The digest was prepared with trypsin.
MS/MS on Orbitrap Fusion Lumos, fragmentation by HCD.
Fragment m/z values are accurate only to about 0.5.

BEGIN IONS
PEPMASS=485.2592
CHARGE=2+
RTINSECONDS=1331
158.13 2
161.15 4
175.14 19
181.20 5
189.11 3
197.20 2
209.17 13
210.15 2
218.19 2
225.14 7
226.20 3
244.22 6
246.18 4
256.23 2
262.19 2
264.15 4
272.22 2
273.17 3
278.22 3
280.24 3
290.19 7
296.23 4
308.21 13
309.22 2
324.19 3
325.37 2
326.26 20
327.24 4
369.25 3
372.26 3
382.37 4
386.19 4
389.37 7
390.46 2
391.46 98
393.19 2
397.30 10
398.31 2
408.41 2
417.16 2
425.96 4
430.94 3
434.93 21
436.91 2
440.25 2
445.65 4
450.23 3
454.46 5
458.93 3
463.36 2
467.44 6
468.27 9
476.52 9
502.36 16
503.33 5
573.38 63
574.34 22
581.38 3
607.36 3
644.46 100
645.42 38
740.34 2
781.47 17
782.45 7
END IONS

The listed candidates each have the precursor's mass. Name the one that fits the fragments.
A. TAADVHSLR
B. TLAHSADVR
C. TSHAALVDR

Pick C, TSHAALVDR.

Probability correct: 99%
Assigned peaks:
644.46 y6
391.46 y7++
573.38 y5
645.42 y6 isotope
574.34 y5 isotope
434.93 y8++
326.26 b3
175.14 y1
781.47 y7
502.36 y4
308.21 b3-H2O
397.30 b4
468.27 b5
476.52 precursor-H2O++
782.45 y7 isotope
290.19 y2
389.37 y3
503.33 y4 isotope
161.15 a2
369.25 a4
273.17 y2-NH3
581.38 b6
450.23 b5-H2O
372.26 y3-NH3
189.11 b2
272.22 y2-H2O
440.25 a5
398.31 b4 isotope
390.46 y3 isotope